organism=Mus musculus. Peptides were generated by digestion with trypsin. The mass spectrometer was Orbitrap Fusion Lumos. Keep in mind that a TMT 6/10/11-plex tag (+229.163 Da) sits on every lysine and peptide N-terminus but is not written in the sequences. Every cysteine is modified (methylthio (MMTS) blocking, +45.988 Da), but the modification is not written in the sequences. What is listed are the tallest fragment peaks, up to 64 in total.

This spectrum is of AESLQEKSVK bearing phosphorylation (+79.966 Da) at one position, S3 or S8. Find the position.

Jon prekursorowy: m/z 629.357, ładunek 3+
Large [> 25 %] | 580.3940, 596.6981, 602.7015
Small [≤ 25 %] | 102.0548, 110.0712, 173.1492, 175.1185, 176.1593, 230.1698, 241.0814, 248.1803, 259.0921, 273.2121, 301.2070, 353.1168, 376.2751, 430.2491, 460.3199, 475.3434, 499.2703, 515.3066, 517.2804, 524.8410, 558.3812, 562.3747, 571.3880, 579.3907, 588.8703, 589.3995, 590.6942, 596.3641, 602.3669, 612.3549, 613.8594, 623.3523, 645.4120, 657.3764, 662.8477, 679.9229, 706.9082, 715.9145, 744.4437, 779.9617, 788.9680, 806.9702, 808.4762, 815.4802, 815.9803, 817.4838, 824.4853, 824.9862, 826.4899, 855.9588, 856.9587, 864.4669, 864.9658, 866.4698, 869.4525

The site of modification is S3; the peptide is AES(ph)LQEKSVK. A modification at S3 accounts for y4^2+ at 460.3199, y3 at 562.3747 and y7^2+ at 645.4120, whereas one at S8 does not.

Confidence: 99%
Peak labels:
  376.28 y1
  475.34 y2
  562.37 y3
  460.32 y4^2+
  524.84 y5^2+
  588.87 y6^2+
  645.41 y7^2+
  301.21 b1
  430.25 b2
  662.85 b7^2+
  679.92 y8-98^2+
  744.44 y9-98^2+
  499.27 b3-98
  612.35 b4-98
  869.45 b6-98
  613.86 b7-98^2+
  657.38 b8-98^2+
  706.91 b9-98^2+
  273.21 a1
  596.70 precursor-98^3+
  623.35 precursor-18^3+
  102.05 immonium E
  230.17 cleaved tag